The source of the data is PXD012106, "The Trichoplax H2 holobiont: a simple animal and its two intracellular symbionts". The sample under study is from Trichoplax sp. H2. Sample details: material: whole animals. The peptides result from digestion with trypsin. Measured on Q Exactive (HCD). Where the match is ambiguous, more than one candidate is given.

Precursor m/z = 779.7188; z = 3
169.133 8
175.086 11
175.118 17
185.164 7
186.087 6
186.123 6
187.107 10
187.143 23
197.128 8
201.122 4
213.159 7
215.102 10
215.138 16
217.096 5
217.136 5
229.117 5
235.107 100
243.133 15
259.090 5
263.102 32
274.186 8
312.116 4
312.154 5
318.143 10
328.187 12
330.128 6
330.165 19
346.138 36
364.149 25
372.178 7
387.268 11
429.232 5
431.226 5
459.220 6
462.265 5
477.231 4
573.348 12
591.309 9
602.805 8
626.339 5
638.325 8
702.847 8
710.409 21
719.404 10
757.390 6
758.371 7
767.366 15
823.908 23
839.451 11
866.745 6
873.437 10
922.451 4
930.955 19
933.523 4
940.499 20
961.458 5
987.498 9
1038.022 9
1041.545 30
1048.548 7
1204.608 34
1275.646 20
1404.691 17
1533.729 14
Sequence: DFTLDVLEEAYTTEHWLVR
Estimated confidence: very high
PTMs: none; Molecular formula: C107H157N25O34; Theoretical neutral mass: 2336.1325 Da; Precursor mass error: +0.9 ppm; Explained intensity: 86%; Bonds covered: 17 of 18; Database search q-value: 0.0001; Residues whose order the peaks leave open: D1-F2
Peak annotations: 175.118 y1, 274.186 y2, 387.268 y3, 573.348 y4, 710.409 y5, 839.451 y6, 940.499 y7, 1041.545 y8, 1204.608 y9, 602.805 y9 2+, 1275.646 y10, 638.325 y10 2+, 1404.691 y11, 702.847 y11 2+, 1533.729 y12, 767.366 y12 2+, 823.908 y13 2+, 873.437 y14 2+, 930.955 y15 2+, 987.498 y16 2+, 1038.022 y17 2+, 263.102 b2, 364.149 b3, 477.231 b4, 758.371 y12-H2O 2+, 922.451 y15-NH3 2+, 346.138 b3-H2O, 459.220 b4-H2O, 235.107 a2, 185.164 internal VL-CO, 187.107 internal DV-CO, 187.143 internal TL-CO, 197.128 internal TL-H2O, 201.122 internal LD-CO, 213.159 internal VL, 215.102 internal DV, 215.138 internal TL, 229.117 internal LD, 243.133 internal LE, 259.090 internal EE, 312.116 internal EEA-H2O, 312.154 internal TLD-H2O, 328.187 internal LDV, 330.128 internal EEA, 330.165 internal TLD, 372.178 internal LEE, 429.232 internal TLDV